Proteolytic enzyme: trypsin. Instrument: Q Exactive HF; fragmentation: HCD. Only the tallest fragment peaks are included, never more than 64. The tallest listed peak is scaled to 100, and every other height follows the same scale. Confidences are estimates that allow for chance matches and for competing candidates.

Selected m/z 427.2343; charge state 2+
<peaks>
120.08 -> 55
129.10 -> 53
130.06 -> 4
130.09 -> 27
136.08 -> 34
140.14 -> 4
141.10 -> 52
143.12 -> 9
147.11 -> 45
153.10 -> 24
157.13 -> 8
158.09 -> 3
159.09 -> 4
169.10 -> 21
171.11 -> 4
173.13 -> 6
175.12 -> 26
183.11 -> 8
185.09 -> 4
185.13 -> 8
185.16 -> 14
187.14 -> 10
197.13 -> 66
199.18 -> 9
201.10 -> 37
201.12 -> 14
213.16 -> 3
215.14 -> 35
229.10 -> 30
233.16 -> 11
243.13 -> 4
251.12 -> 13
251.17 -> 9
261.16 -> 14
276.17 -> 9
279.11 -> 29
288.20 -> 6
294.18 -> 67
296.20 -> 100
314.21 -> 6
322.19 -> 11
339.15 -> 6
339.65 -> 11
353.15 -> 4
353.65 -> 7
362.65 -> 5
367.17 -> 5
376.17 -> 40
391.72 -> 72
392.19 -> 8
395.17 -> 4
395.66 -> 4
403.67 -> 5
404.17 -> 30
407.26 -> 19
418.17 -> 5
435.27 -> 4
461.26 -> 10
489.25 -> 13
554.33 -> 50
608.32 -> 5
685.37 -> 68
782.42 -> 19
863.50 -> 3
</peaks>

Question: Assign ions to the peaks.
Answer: 391.72 = y6++; 685.37 = y5; 294.18 = y2; 120.08 = immonium F; 129.10 = y1-H2O; 141.10 = a2; 554.33 = y4; 147.11 = y1; 376.17 = internal PMF; 130.09 = y1-NH3; 169.10 = b2; 782.42 = y6; 407.26 = y3; 489.25 = internal PMFI; 276.17 = y2-H2O

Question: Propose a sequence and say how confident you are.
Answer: APMFIFK
Estimated probability: 99%

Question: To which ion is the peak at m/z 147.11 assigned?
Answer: You are looking at y1 at m/z 147.11, which corresponds to the last residue (K), charge 1+.

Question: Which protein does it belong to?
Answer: Myotilin (Myot, Q9JIF9), residues 346 to 352.

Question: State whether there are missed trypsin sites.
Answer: Zero.